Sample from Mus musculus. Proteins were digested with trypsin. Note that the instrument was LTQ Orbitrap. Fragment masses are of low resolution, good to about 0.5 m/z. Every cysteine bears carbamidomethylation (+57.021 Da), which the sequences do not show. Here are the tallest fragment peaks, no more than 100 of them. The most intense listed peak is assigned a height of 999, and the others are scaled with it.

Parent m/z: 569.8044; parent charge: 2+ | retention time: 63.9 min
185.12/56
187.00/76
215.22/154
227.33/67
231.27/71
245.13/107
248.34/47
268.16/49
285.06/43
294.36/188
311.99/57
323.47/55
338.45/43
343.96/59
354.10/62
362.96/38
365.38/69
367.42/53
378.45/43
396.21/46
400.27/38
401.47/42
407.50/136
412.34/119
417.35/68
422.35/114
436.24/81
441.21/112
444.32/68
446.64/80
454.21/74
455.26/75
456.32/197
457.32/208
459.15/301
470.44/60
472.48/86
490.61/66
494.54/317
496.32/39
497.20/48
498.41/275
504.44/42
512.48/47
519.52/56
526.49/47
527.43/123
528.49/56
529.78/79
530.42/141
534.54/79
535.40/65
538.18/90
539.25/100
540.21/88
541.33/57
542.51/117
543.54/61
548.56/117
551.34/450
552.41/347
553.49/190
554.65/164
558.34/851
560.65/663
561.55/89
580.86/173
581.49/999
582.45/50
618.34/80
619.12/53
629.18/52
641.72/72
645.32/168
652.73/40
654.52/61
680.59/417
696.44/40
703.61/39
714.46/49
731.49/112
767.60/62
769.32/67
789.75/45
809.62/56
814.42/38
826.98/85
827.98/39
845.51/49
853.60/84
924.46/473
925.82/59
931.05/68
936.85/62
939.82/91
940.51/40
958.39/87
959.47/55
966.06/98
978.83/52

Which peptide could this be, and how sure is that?
DVDEVSSLLR(+6)
How sure: 99%
Could also be: none found

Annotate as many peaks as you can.
294.36 is y2, 407.50 is y3, 494.54 is y4, 581.49 is y5, 680.59 is y6, 809.62 is y7, 924.46 is y8, 215.22 is b2, 459.15 is b4, 558.34 is b5, 645.32 is b6, 845.51 is b8, 958.39 is b9, 441.21 is b4-H2O, 714.46 is b7-H2O, 940.51 is b9-H2O, 560.65 is p-H2O^2, 582.45 is y5 13C, 959.47 is b9 13C

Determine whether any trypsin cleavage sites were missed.
There are none.